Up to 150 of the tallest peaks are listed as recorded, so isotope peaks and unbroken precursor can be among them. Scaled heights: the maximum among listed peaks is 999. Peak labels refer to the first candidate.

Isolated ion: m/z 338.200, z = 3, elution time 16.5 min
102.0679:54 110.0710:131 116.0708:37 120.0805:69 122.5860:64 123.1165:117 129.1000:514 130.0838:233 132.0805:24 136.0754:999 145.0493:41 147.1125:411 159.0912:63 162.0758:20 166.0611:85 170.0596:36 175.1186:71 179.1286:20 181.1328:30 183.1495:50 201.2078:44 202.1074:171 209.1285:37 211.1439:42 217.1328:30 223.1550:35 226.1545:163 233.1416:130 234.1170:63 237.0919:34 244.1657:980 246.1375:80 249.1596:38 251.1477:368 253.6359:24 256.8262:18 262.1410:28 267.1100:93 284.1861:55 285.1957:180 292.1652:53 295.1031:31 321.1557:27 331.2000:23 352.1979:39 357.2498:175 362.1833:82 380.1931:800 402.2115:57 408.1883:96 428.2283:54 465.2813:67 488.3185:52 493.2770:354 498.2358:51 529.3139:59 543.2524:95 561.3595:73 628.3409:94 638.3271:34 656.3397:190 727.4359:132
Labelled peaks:
| m/z | ion |
|---|---|
| 147.1125 | y1 +K |
| 244.1657 | y2 +P |
| 122.5860 | y2^2+ |
| 357.2498 | y3 +L |
| 179.1286 | y3^2+ |
| 251.1477 | b2 +IH |
| 380.1931 | b3 +E |
| 493.2770 | b4 +L |
| 656.3397 | b5 +Y |
| 130.0838 | y1-17 |
| 226.1545 | y2-18 |
| 233.1416 | b2-18 |
| 362.1833 | b3-18 |
| 638.3271 | b5-18 |
| 223.1550 | a2 |
| 352.1979 | a3 |
| 465.2813 | a4 |
| 628.3409 | a5 |
| 183.1495 | int(LP-28) |
| 211.1439 | int(LP) |
| 267.1100 | int(HE) |
| 543.2524 | int(HELY) |
| 110.0710 | Imm-H |
| 136.0754 | Imm-Y |
ID: IHELYLPK
How sure: 0.99
Close rivals: none close
Monoisotopic mass: 1011.5753 Da; Matched intensity: 68%; Bond coverage: 6 of 7; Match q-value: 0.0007

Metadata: The sample was digested using trypsin.